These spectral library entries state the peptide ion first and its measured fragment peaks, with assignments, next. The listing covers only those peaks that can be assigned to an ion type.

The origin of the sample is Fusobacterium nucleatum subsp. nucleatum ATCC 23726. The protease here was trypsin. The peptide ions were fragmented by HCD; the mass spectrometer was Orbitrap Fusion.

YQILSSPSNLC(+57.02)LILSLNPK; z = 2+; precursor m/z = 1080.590
173.128   3 <internal LS-CO>
183.113   3 <internal LS-H2O>
199.180   5 <internal IL-CO>
201.123   7 <internal LS>
227.176   7 <internal IL>
242.150   6 <internal QI>
244.166   16 <y2>
264.134   4 <a2>
275.103   13 <b2-NH3>
292.130   100 <b2>
299.135   5 <internal PSN>
341.183   6 <y3-NH3>
358.209   9 <y3>
387.206   5 <b3-H2O>
405.214   30 <b3>
412.220   7 <internal PSNL>
471.293   3 <y4>
518.300   4 <b4>
558.326   13 <y5>
671.410   13 <y6>
685.336   8 <internal PSNLC(+57.02)L>
784.495   6 <y7>
897.581   4 <y8>
972.487   4 <b9-H2O>
1057.612   8 <y9>
1170.690   5 <y10>
1468.827   25 <y13>
1555.854   8 <y14>
1642.887   8 <y15>
1755.976   3 <y16>
Chance of being right: 99%

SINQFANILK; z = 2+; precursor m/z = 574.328
120.081   24 <immonium F>
129.102   23 <y1-H2O>
130.086   16 <y1-NH3>
147.113   29 <y1>
173.129   100 <a2>
201.124   15 <b2>
260.197   14 <y2>
299.172   8 <internal ANI>
333.157   10 <internal FAN>
373.282   5 <y3>
390.178   7 <internal NQF>
446.241   5 <internal FANI>
461.215   5 <internal NQFA>
487.325   9 <y4>
558.362   18 <y5>
705.431   19 <y6>
816.464   5 <y7-NH3>
930.507   5 <y8-NH3>
947.532   14 <y8>
Chance of being right: 99%

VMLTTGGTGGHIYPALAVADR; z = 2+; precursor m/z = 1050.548
171.113   9 <internal AV>
175.119   38 <y1>
203.122   32 <a2>
215.139   17 <internal LT>
231.117   43 <b2>
249.160   15 <internal IY-CO>
277.155   15 <internal IY>
346.178   9 <internal MLT>
361.184   11 <y3>
460.253   9 <y4>
531.290   14 <y5>
644.375   8 <y6>
777.906   8 <y16^2>
778.407   8 <y16^2+i>
812.464   100 <y8>
828.431   11 <y17^2>
878.952   10 <y18^2>
935.497   8 <y19^2>
975.527   91 <y9>
984.495   15 <a11>
1012.490   30 <b11>
1088.611   45 <y10>
1097.579   8 <a12>
1125.571   15 <b12>
1225.669   19 <y11>
1282.694   18 <y12>
1288.640   11 <b13>
1339.714   27 <y13>
1440.761   9 <y14>
1497.782   11 <y15>
1554.805   30 <y16>
1655.852   19 <y17>
1756.895   12 <y18>
Chance of being right: 99%

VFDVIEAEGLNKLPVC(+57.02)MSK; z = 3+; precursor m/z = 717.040
185.165   8 <internal VI-CO>
187.072   4 <internal EG>
187.108   16 <internal DV-CO>
201.087   6 <internal EA>
213.160   6 <internal VI>
215.103   18 <internal DV>
215.139   8 <internal IE-CO>
219.150   72 <a2>
234.145   17 <y2>
235.108   4 <internal FD-CO>
243.134   16 <internal IE>
243.146   6 <internal NK>
247.145   22 <b2>
258.109   4 <internal AEG>
263.103   18 <internal FD>
314.172   9 <internal IEA>
328.188   10 <internal DVI>
357.160   14 <internal PVC(+57.02)>
362.172   63 <b3>
365.186   12 <y3>
379.111   4 <internal C(+57.02)MS>
433.246   9 <a4>
457.231   8 <internal DVIE>
461.241   4 <b4>
488.201   6 <internal PVC(+57.02)M>
525.217   29 <y4>
575.233   5 <internal PVC(+57.02)MS>
623.837   4 <y11^2>
624.286   5 <y5>
703.329   4 <y6-H2O>
721.339   100 <y6>
723.878   8 <y13^2>
779.394   4 <y14-H2O^2>
788.400   9 <y14^2>
834.423   24 <y7>
844.941   10 <y15^2>
951.988   5 <y17^2>
962.518   10 <y8>
1076.561   16 <y9>
1189.643   4 <y10>
1246.666   14 <y11>
1375.709   6 <y12>
1446.747   7 <y13>
1575.787   6 <y14>
Chance of being right: 99%

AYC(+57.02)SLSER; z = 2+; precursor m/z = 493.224
102.055   3 <immonium E>
133.043   16 <immonium C(cam)>
136.076   100 <immonium Y>
158.093   12 <y1-NH3>
175.119   28 <y1>
201.124   2 <internal SL>
207.113   51 <a2>
217.082   3 <internal SE>
220.076   3 <internal C(+57.02)S-CO>
235.108   10 <b2>
248.071   4 <internal C(+57.02)S>
304.162   2 <y2>
343.144   3 <internal C(+57.02)SL-H2O>
361.155   2 <internal C(+57.02)SL>
374.168   4 <y3-NH3>
376.176   2 <y6^2>
391.195   12 <y3>
504.279   12 <y4>
591.311   37 <y5>
733.332   4 <y6-H2O>
734.319   3 <y6-NH3>
751.342   52 <y6>
Chance of being right: 99%